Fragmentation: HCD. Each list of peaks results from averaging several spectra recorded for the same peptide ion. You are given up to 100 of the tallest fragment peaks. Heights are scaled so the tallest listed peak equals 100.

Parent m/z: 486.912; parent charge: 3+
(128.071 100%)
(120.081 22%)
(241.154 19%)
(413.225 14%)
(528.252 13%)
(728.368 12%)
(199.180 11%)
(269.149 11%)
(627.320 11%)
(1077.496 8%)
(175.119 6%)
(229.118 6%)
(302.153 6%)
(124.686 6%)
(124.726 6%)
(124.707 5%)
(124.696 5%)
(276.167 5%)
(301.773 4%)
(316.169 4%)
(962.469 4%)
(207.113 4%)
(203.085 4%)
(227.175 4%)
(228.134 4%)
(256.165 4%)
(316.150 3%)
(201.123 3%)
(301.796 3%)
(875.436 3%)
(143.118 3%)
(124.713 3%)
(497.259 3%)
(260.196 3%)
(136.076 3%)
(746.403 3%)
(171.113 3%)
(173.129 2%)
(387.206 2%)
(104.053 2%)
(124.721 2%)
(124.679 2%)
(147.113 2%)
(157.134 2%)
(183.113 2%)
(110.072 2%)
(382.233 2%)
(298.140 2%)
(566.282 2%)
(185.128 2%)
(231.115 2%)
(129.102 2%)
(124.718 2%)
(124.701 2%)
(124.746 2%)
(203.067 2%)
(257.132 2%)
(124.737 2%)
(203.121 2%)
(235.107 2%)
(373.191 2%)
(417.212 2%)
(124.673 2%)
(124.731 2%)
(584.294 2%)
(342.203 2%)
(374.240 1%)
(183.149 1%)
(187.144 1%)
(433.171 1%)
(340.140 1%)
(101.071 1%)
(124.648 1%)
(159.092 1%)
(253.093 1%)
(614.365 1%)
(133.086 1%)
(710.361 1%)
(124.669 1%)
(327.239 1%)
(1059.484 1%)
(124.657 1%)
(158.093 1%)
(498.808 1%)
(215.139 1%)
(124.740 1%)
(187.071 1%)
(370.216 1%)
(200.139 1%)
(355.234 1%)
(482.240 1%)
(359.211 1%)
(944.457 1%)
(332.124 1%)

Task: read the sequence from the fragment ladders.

At charge 3+, a precursor m/z of 486.912 gives a neutral mass of 1457.714 Da.

With water plus a proton (19.018) as the starting point, the y ladder from the C-terminus reads:
y1 175.119: +156.101 = R
y2 276.167: +101.048 = T
y3 413.225: +137.058 = H
y4 528.252: +115.027 = D
y5 627.320: +99.068 = V
y6 728.368: +101.048 = T
y7 875.436: +147.068 = F
y8 962.469: +87.033 = S
y9 1077.496: +115.027 = D
Intact peptide (MH+) less the final y ion: 381.23 = a gap, left open

b ions, from the N-terminus, starting at a proton (1.007):
b? 269.149: +268.142 = a gap, left open
b? 382.233: +113.084 = L/I
b? 497.259: +115.026 = D
b? 584.294: +87.035 = S

So far the sequence reads [gap 268.142]LDSFTVDHTR, with masses in place of the unread parts. L stands for leucine or isoleucine, which have the same mass.

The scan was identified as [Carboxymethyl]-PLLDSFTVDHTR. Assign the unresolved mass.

268.142 Da is [Carboxymethyl]-PL, whose residues add up to 268.142.
The whole peptide comes to 1457.715 Da, against 1457.714 measured.

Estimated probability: 99%
Explained peaks:
y1+ +R 175.119
y2+ +T 276.167
y3+ +H 413.225
y4+ +D 528.252
y5+ +V 627.320
y6+ +T 728.368
y7+ +F 875.436
y8+ +S 962.469
y9+ +D 1077.496
b2+ +[Carboxymethyl]-PL 269.149
b3+ +L 382.233
b4+ +D 497.259
b5+ +S 584.294
y1-NH3+ 158.093
y6-H2O+ 710.361
y8-H2O+ 944.457
y9-H2O+ 1059.484
b5-H2O+ 566.282
a1+ 128.071
a2+ 241.154
int(TV-CO) 173.129
int(TV-H2O) 183.113
int(LL-CO) 199.180
int(TV) 201.123
int(DS) 203.067
int(SF-CO) 207.113
int(LL) 227.175
int(LD) 229.118
int(SF) 235.107
int(DH) 253.093
int(LDS-H2O) 298.140
int(LDS) 316.150
int(LLD) 342.203
immonium H 110.072
immonium F 120.081